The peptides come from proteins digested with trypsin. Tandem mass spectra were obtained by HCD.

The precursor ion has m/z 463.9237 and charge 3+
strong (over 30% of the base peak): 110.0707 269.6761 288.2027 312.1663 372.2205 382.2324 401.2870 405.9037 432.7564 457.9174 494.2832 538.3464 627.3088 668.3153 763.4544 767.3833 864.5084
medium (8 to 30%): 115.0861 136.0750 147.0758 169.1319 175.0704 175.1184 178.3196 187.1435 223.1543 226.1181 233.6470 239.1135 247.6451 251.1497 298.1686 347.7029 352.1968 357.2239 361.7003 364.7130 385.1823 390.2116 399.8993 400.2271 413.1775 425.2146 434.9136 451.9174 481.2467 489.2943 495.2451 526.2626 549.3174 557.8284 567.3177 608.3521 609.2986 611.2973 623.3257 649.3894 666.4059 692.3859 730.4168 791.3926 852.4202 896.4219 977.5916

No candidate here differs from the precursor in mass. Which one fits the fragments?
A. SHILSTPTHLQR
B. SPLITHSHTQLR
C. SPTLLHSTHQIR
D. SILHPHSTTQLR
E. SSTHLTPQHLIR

E - SSTHLTPQHLIR. In terms of matched b and y ions, the counts are 1 for A, 2 for B, 2 for C, 2 for D and 20 for E.

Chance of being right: 0.99
Peak annotations: 175.1184 y(1) | 288.2027 y(2) | 401.2870 y(3) | 538.3464 y(4) | 269.6761 y(4)^2+ | 666.4059 y(5) | 763.4544 y(6) | 382.2324 y(6)^2+ | 864.5084 y(7) | 432.7564 y(7)^2+ | 977.5916 y(8) | 489.2943 y(8)^2+ | 557.8284 y(9)^2+ | 372.2205 y(9)^3+ | 608.3521 y(10)^2+ | 405.9037 y(10)^3+ | 434.9136 y(11)^3+ | 175.0704 b(2) | 413.1775 b(4) | 526.2626 b(5) | 627.3088 b(6) | 852.4202 b(8) | 495.2451 b(9)^2+ | 549.3174 y(9)-NH3^2+ | 609.2986 b(6)-H2O | 147.0758 a(2) | 385.1823 a(4) | 457.9174 precursor-H2O^3+ | 223.1543 int. HL-CO | 226.1181 int. PQ | 239.1135 int. TH | 251.1497 int. HL | 352.1968 int. THL | 110.0707 imm. H
Probable second peptide in the scan: RLSHEVGWSYR, charge 3, m/z 463.90; its peaks: 357.2239 b(3) | 425.2146 y(3) | 494.2832 b(4) | 611.2973 y(4) | 623.3257 b(5) | 668.3153 y(5) | 767.3833 y(6) | 896.4219 y(7)